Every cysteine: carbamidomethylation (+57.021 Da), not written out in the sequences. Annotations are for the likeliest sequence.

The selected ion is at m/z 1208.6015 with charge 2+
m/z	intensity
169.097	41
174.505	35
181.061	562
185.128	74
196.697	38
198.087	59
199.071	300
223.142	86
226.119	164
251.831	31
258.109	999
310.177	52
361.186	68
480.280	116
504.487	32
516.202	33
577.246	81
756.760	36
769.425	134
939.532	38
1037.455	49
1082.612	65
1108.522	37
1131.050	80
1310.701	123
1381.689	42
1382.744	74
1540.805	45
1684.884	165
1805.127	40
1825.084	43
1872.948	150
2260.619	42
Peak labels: y2 at 310.177; y4 at 480.280; y7 at 769.425; y9 at 939.532; y14 at 1310.701
Top hit: GVPAGYGMGSSAASAAAAAVAFAGLYK
Probability correct: 60%
Observed mass: 2415.188 Da

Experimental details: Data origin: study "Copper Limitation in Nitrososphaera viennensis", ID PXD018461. The sample was prepared from Nitrososphaera viennensis EN76. Digest: trypsin. These spectra were measured on Q Exactive Plus. The peak lists were processed by MaxQuant, which moves fragments of known charge to their 1+ m/z.